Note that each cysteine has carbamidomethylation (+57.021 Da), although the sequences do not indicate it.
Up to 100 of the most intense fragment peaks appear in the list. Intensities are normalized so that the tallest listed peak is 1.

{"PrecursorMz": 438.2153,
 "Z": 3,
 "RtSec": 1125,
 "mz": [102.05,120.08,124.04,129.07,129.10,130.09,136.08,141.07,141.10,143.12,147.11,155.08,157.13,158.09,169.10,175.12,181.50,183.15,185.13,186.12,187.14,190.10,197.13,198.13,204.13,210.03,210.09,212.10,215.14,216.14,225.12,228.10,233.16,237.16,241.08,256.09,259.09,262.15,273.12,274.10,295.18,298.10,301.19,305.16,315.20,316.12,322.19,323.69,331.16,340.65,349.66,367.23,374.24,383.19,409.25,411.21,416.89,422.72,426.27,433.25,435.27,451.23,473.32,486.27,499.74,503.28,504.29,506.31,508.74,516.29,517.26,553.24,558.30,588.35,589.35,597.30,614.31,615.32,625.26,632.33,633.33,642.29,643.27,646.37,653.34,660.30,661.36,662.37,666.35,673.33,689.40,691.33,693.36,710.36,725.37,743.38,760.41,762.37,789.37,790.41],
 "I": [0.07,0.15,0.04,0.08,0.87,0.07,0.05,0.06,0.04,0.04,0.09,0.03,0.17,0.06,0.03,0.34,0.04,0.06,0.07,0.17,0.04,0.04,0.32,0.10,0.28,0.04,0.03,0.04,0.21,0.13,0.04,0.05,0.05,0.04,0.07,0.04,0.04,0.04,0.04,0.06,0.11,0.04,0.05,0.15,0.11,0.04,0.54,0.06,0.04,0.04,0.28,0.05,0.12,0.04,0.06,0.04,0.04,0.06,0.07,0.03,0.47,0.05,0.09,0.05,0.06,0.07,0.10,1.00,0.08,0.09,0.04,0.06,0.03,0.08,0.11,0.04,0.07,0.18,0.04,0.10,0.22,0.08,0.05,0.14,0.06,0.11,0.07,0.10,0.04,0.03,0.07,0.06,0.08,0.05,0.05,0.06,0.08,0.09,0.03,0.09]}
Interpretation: SKDGTNGM(ox)AIFR - secure, 99%
Modified residues: oxidation on M8; Formula: C54H89N17O19S; Precursor mass error: -0.0 ppm; Intensity explained: 35%; Backbone bonds with an ion: 8 of 11; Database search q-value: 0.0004; Protein match: Photosystem II reaction center Psb28 protein (KIW84_061754, A0A9D5A4L6); Position in protein: 94-105; Precursor neutral mass: 1311.624 Da; Order not fixed by the main ion series: S1-K2, G4-N6
Explained peaks: 175.12 is y1 +R, 322.19 is y2 +F, 435.27 is y3 +I, 506.31 is y4 +A, 653.34 is y5 +M(ox), 710.36 is y6 +G, 216.14 is b2 +SK, 331.16 is b3 +D, 660.30 is b7, 158.09 is y1-NH3, 305.16 is y2-NH3, 589.35 is y5-CH4SO, 646.37 is y6-CH4SO, 760.41 is y7-CH4SO, 642.29 is b7-H2O, 643.27 is b7-NH3, 416.89 is precursor-CH4SO³⁺, 256.09 is internal-DGT-H2O, 273.12 is internal-GTN, 274.10 is internal-DGT, 120.08 is imm. F

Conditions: organism=Lathyrus oleraceus. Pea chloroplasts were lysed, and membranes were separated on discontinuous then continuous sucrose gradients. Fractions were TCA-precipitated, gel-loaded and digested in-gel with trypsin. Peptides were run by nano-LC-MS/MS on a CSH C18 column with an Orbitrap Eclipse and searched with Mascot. Sample details: material: chloroplast membrane fraction; extract: sucrose gradient membrane fraction, in-gel tryptic digest. The protease here was trypsin. Instrument for these spectra: Orbitrap Eclipse.